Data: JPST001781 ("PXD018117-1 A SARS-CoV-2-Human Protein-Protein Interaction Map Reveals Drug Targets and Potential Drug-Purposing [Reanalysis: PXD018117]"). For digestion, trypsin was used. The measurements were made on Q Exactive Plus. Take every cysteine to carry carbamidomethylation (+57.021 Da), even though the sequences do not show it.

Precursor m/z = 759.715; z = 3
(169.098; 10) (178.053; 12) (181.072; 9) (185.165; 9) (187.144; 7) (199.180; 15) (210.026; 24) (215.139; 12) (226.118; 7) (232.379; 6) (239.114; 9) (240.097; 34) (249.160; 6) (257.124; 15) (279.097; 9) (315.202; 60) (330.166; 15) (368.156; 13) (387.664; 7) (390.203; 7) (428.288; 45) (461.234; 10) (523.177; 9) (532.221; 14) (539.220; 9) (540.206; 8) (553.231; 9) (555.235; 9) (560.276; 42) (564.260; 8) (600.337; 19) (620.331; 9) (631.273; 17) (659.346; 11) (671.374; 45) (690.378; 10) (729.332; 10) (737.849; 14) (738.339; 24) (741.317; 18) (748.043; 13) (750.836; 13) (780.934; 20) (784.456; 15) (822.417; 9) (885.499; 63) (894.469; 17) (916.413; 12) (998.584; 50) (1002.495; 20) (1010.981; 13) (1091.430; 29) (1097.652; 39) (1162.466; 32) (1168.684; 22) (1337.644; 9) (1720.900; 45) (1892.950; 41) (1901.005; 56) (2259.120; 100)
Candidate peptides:
1. QQQGDCPTGHAVITLAGDLPAK [99%]
Formula: C96H157N29O33S
Calculated monoisotopic mass: 2276.1219 Da
Bonds covered: 13 of 21
Explained peaks: 315.202 is y3, 428.288 is y4, 600.337 is y6, 671.374 is y7, 784.456 is y8, 885.499 is y9, 998.584 is y10, 1097.652 is y11, 1168.684 is y12, 780.934 is y16^2, 1720.900 is y17, 1892.950 is y19, 257.124 is b2, 555.235 is b10^2, 1002.495 is y20-17^2, 239.114 is b2-18, 240.097 is b2-17, 368.156 is b3-17, 539.220 is b5-18, 540.206 is b5-17, 1091.430 is b10-18, 1162.466 is b11-18, 631.273 is b12-18^2, 738.339 is b14-18^2, 916.413 is b18-18^2, 169.098 is internal-PA, 187.144 is internal-IT-28, 215.139 is internal-IT